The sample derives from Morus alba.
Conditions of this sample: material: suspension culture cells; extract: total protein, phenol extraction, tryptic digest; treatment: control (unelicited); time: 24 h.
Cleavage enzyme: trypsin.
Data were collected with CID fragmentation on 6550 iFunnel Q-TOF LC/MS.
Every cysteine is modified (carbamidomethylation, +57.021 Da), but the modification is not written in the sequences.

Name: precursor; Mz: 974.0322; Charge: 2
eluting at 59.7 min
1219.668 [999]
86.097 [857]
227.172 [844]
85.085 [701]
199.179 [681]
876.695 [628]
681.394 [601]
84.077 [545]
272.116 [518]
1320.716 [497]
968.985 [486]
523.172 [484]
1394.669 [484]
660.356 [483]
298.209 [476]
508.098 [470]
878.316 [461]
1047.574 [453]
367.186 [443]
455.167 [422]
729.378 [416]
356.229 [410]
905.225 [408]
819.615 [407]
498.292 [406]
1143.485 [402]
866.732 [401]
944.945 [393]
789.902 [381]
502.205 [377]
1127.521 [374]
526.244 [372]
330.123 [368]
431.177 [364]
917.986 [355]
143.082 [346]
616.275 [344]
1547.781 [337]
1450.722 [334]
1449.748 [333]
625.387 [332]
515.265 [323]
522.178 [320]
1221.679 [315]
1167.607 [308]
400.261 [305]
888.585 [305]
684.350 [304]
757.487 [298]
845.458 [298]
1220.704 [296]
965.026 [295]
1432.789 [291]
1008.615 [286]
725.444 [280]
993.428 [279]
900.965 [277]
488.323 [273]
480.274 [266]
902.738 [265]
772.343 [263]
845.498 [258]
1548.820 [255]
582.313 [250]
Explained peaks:
86.097 → L/I immonium
199.179 → a2
227.172 → b2
298.209 → b3
330.123 → internal-AEE
480.274 → b5-H2O
498.292 → b5
681.394 → y6
789.902 → y15++
900.965 → b18++
965.026 → p-H2O++
1167.607 → b12
1219.668 → y12
1320.716 → y13
1449.748 → y14
Rank 1: LIAAEETPDGGLVGHLQVK - firm, 99%
PTMs: none | Chemical formula: C86H143N23O28 | Calculated mass: 1946.0473 Da | Precursor error: +1.3 ppm | Backbone bonds with an ion: 9 of 18 | Observed mass: 1946.050 Da